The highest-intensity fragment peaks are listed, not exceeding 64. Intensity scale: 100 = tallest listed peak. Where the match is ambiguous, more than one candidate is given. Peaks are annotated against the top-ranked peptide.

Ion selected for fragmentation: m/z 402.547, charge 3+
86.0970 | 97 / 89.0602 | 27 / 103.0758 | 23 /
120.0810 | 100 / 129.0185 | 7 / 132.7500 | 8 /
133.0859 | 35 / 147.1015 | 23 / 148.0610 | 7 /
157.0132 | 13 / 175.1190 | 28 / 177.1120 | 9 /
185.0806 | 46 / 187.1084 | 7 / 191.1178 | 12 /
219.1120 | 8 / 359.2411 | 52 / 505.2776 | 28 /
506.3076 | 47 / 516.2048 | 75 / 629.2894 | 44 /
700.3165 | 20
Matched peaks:
120.0810,immonium F
86.0970,immonium L/I
516.2048,b4
359.2411,y3
506.3076,y4
629.2894,b5
175.1190,y1
191.1178,internal AF-CO
219.1120,internal AF
Possible identities:
1) DREDLAFALR 99%
PTMs: none
Calculated mass: 1204.6200 Da
Explained intensity: 65%
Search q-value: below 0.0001
Protein match: Pyruvate kinase (CCNA_02130, A0A0H3C915)
Protein positions: 175-184
Protein's organism: Caulobacter vibrioides
Precursor neutral mass: 1204.619 Da
Stretches of unproven order: D1-D4, A8-L9

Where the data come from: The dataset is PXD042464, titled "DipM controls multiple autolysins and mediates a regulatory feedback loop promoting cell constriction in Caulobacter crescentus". Sample species: Caulobacter vibrioides. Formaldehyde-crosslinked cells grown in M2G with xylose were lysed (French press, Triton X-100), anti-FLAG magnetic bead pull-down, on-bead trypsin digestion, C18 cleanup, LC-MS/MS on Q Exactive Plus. Protease used: trypsin. Setup: Q Exactive Plus, HCD.